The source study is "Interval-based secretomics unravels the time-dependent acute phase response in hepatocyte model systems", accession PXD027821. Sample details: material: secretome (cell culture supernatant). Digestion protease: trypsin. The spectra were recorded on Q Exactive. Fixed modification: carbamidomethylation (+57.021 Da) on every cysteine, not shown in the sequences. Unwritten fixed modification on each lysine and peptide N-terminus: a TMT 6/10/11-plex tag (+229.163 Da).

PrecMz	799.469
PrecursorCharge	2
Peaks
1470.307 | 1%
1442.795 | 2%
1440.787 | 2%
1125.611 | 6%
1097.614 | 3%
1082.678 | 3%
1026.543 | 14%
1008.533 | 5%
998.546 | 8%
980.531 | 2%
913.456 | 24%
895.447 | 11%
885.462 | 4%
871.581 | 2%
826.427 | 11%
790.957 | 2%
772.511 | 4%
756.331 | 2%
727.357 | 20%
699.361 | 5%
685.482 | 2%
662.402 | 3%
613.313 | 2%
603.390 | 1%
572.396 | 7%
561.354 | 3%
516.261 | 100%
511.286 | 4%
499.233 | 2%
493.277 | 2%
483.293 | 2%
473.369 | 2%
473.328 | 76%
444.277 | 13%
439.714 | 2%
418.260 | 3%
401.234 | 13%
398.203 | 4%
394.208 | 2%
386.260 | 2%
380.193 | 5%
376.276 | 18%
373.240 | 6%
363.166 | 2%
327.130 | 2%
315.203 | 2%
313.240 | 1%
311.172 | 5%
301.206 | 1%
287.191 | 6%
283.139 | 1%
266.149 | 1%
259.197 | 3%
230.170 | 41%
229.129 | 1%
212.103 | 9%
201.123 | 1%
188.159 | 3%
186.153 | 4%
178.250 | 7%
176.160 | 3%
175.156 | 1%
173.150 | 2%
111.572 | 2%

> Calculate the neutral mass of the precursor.
Applying (m/z − 1.00728) × 2 yields 1596.923 Da.

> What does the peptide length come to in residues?
Length: 11 residues.

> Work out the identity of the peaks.
376.276 y1; 473.328 y2; 572.396 y3; 685.482 y4; 772.511 y5; 871.581 y6; 1082.678 y8; 287.191 b1; 401.234 b2; 516.261 b3; 613.313 b4; 727.357 b5; 826.427 b6; 913.456 b7; 1026.543 b8; 1125.611 b9; 499.233 b3-NH3; 895.447 b7-H2O; 1008.533 b8-H2O; 259.197 a1; 373.240 a2; 699.361 a5; 885.462 a7; 998.546 a8; 1097.614 a9; 790.957 precursor-NH3++; 201.123 internal SL; 212.103 internal PN; 311.172 internal PNV; 327.130 internal NDP; 398.203 internal PNVS; 511.286 internal PNVSL; 230.170 intact tag

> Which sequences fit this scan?
GNDPNVSLVPK
How sure: 99%
Lower-ranked matches: n/a

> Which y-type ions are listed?
y1, y2, y3, y4, y5, y6 and y8.

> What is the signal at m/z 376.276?
Assignment for m/z 376.276: y1, i.e. the last residue (K), charge 1+.